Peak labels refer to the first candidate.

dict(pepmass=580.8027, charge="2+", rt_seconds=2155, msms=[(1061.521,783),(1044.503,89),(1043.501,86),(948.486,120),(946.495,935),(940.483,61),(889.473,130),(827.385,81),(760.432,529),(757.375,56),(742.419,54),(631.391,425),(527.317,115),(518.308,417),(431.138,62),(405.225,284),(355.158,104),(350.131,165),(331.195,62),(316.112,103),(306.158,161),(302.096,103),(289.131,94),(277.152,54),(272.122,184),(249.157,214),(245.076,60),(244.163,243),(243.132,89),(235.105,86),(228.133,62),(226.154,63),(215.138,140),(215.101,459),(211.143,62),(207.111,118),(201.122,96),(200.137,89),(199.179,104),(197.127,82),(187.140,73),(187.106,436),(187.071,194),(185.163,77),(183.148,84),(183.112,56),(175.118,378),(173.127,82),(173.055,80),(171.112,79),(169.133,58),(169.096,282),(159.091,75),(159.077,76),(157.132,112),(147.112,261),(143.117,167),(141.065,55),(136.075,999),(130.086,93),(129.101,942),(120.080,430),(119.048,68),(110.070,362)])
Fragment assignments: 175.118 y1+ | 306.158 y2+ | 405.225 y3+ | 518.308 y4+ | 631.391 y5+ | 760.432 y6+ | 889.473 y7+ | 946.495 y8+ | 1061.521 y9+ | 215.101 b2+ | 272.122 b3+ | 289.131 y2-NH3+ | 742.419 y6-H2O+ | 1044.503 y9-NH3+ | 187.106 a2+ | 159.077 int(GE-CO) | 173.055 int(DG) | 187.071 int(GE) | 215.138 int(EL-CO) | 243.132 int(EL) | 302.096 int(DGE) | 316.112 int(GEE) | 431.138 int(DGEE)
Match: VDGEELLVMR, 0.99
Elemental formula: C49H85N13O17S; Monoisotopic mass: 1159.5907 Da; Bond coverage: 9 of 9; Observed mass: 1159.591 Da; Order not fixed by the main ion series: none

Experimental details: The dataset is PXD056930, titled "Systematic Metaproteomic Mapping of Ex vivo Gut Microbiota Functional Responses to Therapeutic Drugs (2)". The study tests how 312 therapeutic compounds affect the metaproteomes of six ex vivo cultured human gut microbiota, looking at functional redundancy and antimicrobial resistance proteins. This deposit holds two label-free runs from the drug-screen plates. The sample: organism: human gut metagenome; material: feces (ex vivo cultured gut microbiota). The peptides come from proteins digested with trypsin. Measured on Orbitrap Exploris 480 (HCD).